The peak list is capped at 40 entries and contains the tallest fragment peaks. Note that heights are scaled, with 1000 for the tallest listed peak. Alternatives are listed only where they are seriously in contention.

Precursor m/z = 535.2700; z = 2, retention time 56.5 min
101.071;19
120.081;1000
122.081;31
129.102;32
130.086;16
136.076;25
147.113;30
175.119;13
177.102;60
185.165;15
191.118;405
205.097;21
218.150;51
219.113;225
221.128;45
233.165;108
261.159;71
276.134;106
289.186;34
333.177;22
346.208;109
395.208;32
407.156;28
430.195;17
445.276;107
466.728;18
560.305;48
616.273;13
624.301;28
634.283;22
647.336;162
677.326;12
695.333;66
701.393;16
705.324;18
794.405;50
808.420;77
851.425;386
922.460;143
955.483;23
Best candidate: FAGFSDVGAAK
Assignment confidence: 0.99
Other possibilities: -
Mods: none
Calculated mass: 1068.5240 Da
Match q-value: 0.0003
Order not shown by the fragments: none
Ion assignments:
120.081 → imm(F)
129.102 → y1-H2O
130.086 → y1-NH3
147.113 → y1
177.102 → internal-GF-CO
191.118 → a2
205.097 → internal-GF
218.150 → y2
219.113 → b2
276.134 → b3
289.186 → y3
346.208 → y4
407.156 → internal-GFSD
445.276 → y5
560.305 → y6
647.336 → y7
794.405 → y8
851.425 → y9
922.460 → y10

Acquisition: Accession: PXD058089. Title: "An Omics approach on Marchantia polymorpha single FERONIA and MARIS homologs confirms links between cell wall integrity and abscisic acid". The sample was taken from Marchantia polymorpha. The digestion used trypsin. The mass spectrometer used was Q Exactive Plus, with HCD as the fragmentation method.